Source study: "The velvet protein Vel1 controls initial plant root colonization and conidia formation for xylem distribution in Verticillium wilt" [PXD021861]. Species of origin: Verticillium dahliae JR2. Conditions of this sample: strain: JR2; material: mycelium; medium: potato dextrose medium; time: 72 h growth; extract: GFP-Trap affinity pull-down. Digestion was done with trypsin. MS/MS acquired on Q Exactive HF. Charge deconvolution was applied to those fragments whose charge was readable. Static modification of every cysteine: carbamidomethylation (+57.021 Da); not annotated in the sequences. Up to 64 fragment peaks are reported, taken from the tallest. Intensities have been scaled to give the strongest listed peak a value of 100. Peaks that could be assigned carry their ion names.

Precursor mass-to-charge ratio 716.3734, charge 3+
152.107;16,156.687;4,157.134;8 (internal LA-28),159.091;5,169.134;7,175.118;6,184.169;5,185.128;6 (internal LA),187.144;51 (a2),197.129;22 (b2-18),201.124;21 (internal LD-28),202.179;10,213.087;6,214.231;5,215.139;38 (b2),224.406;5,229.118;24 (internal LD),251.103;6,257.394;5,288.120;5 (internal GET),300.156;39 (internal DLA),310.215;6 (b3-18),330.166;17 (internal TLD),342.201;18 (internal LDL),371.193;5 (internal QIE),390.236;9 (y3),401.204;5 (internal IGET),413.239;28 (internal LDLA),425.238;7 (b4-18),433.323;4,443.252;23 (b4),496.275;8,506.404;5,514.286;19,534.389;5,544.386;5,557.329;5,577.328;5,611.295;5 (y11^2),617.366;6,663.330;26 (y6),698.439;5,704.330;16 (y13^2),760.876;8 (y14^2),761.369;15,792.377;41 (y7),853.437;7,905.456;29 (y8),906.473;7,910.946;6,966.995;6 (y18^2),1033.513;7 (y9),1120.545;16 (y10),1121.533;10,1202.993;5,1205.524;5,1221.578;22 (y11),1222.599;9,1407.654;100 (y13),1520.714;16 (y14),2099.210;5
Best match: LTLDLAIGETSQIESADKDK, very strong, 98%
Formula: C91H155N23O36; Theoretical neutral mass: 2146.1005 Da; Matched intensity: 74%; Bond coverage: 11 of 19; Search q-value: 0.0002